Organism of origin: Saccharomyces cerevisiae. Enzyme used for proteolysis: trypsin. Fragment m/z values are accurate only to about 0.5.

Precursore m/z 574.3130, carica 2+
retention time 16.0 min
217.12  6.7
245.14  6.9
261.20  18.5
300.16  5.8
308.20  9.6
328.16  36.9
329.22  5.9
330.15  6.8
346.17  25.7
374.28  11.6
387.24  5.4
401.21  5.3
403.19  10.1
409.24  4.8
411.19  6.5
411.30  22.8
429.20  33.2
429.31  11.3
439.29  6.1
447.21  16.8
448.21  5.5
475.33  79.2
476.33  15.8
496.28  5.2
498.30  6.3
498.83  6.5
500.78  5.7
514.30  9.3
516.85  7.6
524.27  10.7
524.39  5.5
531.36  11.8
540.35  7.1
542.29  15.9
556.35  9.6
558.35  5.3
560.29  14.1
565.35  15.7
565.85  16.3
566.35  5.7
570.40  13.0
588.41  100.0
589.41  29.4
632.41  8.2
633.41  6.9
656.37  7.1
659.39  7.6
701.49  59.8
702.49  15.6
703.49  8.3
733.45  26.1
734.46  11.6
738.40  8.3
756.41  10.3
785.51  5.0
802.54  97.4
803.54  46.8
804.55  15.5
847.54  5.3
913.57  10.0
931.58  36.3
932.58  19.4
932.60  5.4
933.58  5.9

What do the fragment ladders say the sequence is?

A neutral mass of 1146.611 Da follows from the precursor at m/z 574.3130 with charge 2+.

y-ion ladder, read starting at the C-terminus, from H2O plus a proton (19.018):
y2 261.20: +242.18 = a gap consistent with E + L/I, or K/Q + N
y3 374.28: +113.08 = L/I
y4 475.33: +101.05 = T
y5 588.41: +113.08 = L/I
y6 701.49: +113.08 = L/I
y7 802.54: +101.05 = T
y8 931.58: +129.04 = E
What is left from the last y ion to MH+: 216.04 = a gap consistent with D + T, or E + S

The b ions, taken from the N-terminus, build up from a proton (1.007):
b2 217.12: +216.11 = a gap consistent with D + T, or E + S
b3 346.17: +129.05 = E
b4 447.21: +101.04 = T
b5 560.29: +113.08 = L/I

Reading, N- to C-terminus: [gap 216.11]ETLLTL[gap 242.18] (unresolved stretches are given as masses). Each L may be isoleucine.

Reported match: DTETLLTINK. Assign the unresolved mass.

The gap of 216.11 is DT, calculated 216.075.
The gap of 242.18 is NK, calculated 242.138.
Calculated mass 1146.613 Da; observed 1146.611 Da.

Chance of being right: 99%
Annotated peaks:
ion	m/z
y2	261.20
y3	374.28
y4	475.33
y5	588.41
y6	701.49
y7	802.54
y8	931.58
y9 2+	516.85
b2	217.12
b3	346.17
b4	447.21
b5	560.29
y5-H2O	570.40
y7-NH3	785.51
y8-H2O	913.57
b3-H2O	328.16
b4-H2O	429.20
b5-H2O	542.29
b7-H2O	756.41
p-H2O 2+	565.35
b4 isotope	448.21
y4 isotope	476.33
y5 isotope	589.41
y6 isotope	702.49
y7 isotope	803.54
y8 isotope	932.58